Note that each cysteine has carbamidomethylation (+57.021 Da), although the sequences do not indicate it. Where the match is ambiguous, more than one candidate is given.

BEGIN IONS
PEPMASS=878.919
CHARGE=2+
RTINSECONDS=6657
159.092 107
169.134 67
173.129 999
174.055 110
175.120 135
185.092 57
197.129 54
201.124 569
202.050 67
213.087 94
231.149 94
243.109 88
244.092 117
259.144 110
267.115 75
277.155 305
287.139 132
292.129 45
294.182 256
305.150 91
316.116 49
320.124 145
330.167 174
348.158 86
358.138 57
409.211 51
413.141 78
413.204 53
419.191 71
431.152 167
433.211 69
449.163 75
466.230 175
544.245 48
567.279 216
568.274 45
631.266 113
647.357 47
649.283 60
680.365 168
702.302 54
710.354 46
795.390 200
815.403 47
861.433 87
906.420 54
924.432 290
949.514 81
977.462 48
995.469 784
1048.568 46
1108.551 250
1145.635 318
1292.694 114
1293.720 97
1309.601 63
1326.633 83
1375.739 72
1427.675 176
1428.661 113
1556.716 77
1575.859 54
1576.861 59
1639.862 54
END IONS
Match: SLETW(diox)IAEDLTGDFK (prob. 0.90)
Modifications: dioxidation on W5 | Monoisotopic mass: 1755.8203 Da | Matched intensity: 63% | Backbone bonds with an ion: 12 of 14 | From protein: Annexin (692381, Q9NL59) | Protein's organism: Bombyx mori | Measured neutral mass: 1755.823 Da | Order taken from the database: S1-L2, F14-K15
Fragment assignments:
159.09 → imm. W
173.13 → a2
201.12 → b2
277.16 → y2-NH3
292.13 → int TW(diox)-CO
294.18 → y2
316.12 → int AED
320.12 → int TW(diox)
330.17 → b3
409.21 → y3
413.20 → b4-H2O
433.21 → int TW(diox)I
466.23 → y4
567.28 → y5
649.28 → b5
680.37 → y6
795.39 → y7
815.40 → b7-H2O
906.42 → y8-H2O
924.43 → y8
977.46 → y9-H2O
995.47 → y9
1108.55 → y10
1309.60 → y11-NH3
1326.63 → y11
1427.68 → y12
1556.72 → y13

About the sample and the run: Sample species: Bombyx mori. Conditions of this sample: material: whole animal; time: egg, freshly laid (white); stage: egg. Digestion: trypsin. The peptide ions were fragmented by HCD; the mass spectrometer was Orbitrap Exploris 480.